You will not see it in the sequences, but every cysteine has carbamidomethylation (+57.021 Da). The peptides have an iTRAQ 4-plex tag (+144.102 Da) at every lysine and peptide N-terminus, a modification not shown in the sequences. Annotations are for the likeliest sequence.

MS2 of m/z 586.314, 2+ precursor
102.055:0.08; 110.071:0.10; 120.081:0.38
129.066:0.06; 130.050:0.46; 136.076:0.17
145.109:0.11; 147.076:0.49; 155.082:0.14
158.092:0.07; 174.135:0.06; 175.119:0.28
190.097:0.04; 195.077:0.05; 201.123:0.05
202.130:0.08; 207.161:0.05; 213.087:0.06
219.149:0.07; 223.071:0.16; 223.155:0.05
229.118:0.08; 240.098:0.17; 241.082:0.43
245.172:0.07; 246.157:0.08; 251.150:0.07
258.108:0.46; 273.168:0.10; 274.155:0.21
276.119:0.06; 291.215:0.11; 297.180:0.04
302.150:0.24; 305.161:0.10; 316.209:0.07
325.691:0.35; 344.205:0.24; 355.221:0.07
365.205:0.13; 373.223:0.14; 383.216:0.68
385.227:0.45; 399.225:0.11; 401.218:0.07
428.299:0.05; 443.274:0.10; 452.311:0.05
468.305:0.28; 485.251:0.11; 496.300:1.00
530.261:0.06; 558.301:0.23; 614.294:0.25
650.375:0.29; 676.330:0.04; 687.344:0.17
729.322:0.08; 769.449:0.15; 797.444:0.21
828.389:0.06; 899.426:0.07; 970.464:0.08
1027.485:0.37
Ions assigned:
496.300 → b_3
383.216 → b_2
147.076 → y_1
258.108 → y_2-H2O
130.050 → y_1-NH3
120.081 → immonium F
325.691 → b_5 2+
650.375 → b_5
468.305 → a_3
302.150 → internal-PGF
797.444 → b_6
769.449 → a_6
155.082 → internal-PG
365.205 → b_2-H2O
399.225 → b_6 2+
145.109 → cleaved tag
110.071 → immonium H
246.157 → b_1
102.055 → immonium E
229.118 → internal-VE
355.221 → a_2
251.150 → internal-HL
401.218 → internal-PGFV
129.066 → y_1-H2O
530.261 → internal-PGFVE
276.119 → y_2
201.123 → internal-VE-CO
223.155 → internal-HL-CO
297.180 → b_4 2+
676.330 → y_6
Best hit: THLPGFVEQ (0.99)
Modifications: only the fixed ones
Formula: C51[13C]3H82N13[15N]O15
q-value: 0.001
Protein: Peroxiredoxin-5, mitochondrial (Prdx5, P99029)
Residues: 99-107
Organism: Mus musculus
Observed mass: 1170.613 Da
Order not fixed by the main ion series: none

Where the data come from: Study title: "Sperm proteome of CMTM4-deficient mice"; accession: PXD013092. The specimen is from Mus musculus. The sample: material: sperm; itraq mix: Cmtm4 knockout and wild type. Digestion: trypsin. Acquisition was done on Q Exactive.